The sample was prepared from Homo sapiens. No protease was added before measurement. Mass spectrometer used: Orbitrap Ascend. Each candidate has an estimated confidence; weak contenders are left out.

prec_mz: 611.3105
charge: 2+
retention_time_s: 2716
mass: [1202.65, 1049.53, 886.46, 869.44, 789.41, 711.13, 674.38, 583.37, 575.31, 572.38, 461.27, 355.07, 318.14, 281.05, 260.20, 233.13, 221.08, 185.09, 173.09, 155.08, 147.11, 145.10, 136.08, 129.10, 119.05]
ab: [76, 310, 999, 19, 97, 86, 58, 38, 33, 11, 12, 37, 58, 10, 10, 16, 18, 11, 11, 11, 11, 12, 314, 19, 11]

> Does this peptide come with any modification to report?
No, there is none to report.

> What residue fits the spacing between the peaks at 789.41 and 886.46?
The spacing of 97.05 matches proline (P), whose residue mass is 97.05.

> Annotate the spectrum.
y1 at 147.11; y2 at 260.20; y4 at 461.27; y5 at 575.31; y6 at 674.38; y7 at 789.41; y8 at 886.46; y9 at 1049.53; b2 at 173.09; y1-H2O at 129.10; y8-NH3 at 869.44; b2-H2O at 155.08; b3-H2O at 318.14; a2 at 145.10; immonium Y at 136.08

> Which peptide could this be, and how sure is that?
{"ATYPDVNNSIK": 0.99}

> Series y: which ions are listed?
y1, y2, y4, y5, y6, y7, y8 and y9.

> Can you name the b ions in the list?
b2.